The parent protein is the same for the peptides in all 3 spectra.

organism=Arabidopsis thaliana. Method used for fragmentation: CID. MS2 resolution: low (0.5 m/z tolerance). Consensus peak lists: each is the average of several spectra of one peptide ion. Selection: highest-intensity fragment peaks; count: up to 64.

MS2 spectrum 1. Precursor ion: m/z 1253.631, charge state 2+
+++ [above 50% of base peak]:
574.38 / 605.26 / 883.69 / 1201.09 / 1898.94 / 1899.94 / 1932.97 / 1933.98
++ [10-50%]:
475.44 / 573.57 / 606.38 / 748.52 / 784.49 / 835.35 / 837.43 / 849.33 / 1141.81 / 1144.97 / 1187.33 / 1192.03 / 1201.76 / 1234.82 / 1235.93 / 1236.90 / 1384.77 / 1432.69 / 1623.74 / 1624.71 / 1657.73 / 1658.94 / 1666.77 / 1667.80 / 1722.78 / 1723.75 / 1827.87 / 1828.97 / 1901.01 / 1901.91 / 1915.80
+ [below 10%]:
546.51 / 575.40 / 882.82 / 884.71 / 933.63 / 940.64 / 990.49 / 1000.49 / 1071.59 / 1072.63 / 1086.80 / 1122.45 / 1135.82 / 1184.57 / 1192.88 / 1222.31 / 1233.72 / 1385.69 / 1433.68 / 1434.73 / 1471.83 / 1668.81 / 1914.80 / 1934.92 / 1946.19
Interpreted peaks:
- 475.44: b2
- 546.51: a3
- 574.38: b3
- 575.40: b3 13C
- 784.49: b5
- 849.33: y8
- 883.69: b6
- 884.71: b6 13C
- 940.64: b7
- 1122.45: y10
- 1141.81: b9
- 1384.77: b11
- 1385.69: b11 13C
- 1471.83: b12
- 1623.74: y15
- 1624.71: y15 13C
- 1657.73: b13
- 1722.78: y16
- 1723.75: y16 13C
- 1914.80: y18-H2O
- 1915.80: y18-NH3
- 1932.97: y18
- 1933.98: y18 13C
- 1946.19: b15
Rank 1: [iTRAQ8plex]-GLVPLVGSNNESWC[Carbamidomethyl]QGLDGLS [99%]

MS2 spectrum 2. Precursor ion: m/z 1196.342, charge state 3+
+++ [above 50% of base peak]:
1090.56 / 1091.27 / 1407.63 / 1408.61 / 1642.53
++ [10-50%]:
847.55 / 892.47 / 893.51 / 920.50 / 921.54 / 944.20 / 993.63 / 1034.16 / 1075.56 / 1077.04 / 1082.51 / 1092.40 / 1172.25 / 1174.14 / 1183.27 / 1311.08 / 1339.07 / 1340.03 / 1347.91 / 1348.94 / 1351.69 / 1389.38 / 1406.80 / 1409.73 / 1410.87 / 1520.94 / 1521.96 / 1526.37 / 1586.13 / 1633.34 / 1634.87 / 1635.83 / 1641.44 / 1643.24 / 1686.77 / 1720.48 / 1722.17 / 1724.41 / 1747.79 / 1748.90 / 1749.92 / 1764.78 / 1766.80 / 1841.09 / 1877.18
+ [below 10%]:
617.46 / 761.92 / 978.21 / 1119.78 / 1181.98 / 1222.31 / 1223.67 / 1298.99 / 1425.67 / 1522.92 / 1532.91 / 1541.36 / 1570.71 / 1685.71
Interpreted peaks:
- 617.46: b3
- 892.47: y6
- 893.51: y6 13C
- 920.50: y12++
- 993.63: y7
- 1075.56: b7
- 1090.56: b14++ or y15++
- 1183.27: y17++
- 1223.67: y9
- 1351.69: b9
- 1407.63: y11
- 1425.67: b21++
- 1634.87: b12
- 1635.83: b12 13C
- 1747.79: b13
- 1748.90: b13 13C
Rank 1: [iTRAQ8plex]-LAQNNVMFEGILLK[iTRAQ8plex]PSMVTPGAESK[iTRAQ8plex] [99%]

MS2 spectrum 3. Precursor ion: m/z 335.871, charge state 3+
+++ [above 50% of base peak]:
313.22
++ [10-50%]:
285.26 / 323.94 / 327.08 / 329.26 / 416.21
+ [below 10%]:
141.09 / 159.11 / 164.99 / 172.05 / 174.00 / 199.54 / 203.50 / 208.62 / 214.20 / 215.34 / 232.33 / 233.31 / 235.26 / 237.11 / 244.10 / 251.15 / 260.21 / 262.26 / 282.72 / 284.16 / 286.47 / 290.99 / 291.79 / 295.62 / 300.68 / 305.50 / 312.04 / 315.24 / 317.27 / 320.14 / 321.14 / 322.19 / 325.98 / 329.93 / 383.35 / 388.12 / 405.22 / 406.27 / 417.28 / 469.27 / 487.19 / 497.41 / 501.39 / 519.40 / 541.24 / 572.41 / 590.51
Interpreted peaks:
- 208.62: y4++
- 244.10: y5++
- 291.79: y6-H2O++
- 300.68: y6++
- 329.26: y3
- 406.27: b1
- 416.21: y4
- 417.28: y4 13C
- 469.27: y5-H2O
- 487.19: y5
- 501.39: b2-H2O
- 519.40: b2
- 590.51: b3
Rank 1: [iTRAQ8plex]-TIASPGR [98%]

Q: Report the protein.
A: Fructose-bisphosphate aldolase 2, chloroplastic (FBA2, Q944G9).

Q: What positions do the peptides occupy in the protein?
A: TIASPGR (61-67), GLVPLVGSNNESWCQGLDGLS (150-170), LAQNNVMFEGILLKPSMVTPGAESK (254-278).

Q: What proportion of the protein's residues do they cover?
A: The protein has 398 residues and they cover 53 of them (13%).